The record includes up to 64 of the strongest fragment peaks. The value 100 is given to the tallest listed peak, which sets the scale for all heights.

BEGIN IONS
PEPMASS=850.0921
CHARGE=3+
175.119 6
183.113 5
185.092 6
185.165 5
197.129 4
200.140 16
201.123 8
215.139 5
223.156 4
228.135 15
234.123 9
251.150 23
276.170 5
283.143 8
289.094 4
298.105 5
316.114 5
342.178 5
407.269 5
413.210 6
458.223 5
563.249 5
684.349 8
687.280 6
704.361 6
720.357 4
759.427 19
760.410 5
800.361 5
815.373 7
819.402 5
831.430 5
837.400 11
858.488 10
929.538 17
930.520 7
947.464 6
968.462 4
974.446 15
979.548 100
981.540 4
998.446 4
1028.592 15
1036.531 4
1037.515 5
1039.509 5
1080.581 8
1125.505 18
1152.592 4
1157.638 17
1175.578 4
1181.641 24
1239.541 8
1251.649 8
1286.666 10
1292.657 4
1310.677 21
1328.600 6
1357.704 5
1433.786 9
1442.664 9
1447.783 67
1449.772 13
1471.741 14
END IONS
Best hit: YFKPSDVC(+57.02)QIETTPSSSTLFIK 90%
Mods: carbamidomethylation on C8; Elemental formula: C115H178N26O37S; Calculated monoisotopic mass: 2547.2567 Da; Precursor mass error: -0.9 ppm; Bonds covered: 7 of 21; Taxon: Danio rerio; Order taken from the database: Y1-V7, C8-Q9, P14-L19, F20-K22
Annotation: 283.143 a2; 407.269 y3; 563.249 b9 2+; 687.280 internal PSDVC(+57.02)Q; 819.402 b7-H2O; 837.400 b7; 979.548 y9; 1080.581 y10; 1125.505 b9; 1181.641 y11; 1292.657 y12-H2O; 1310.677 y12

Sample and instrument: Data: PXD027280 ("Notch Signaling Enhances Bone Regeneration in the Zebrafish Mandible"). Sample: Danio rerio. Conditions of this sample: material: regenerating mandible tissue. Protein cleavage by trypsin. These spectra were measured on Q Exactive HF. Fragment m/z values are singly charged equivalents where a charge could be assigned, and as recorded otherwise.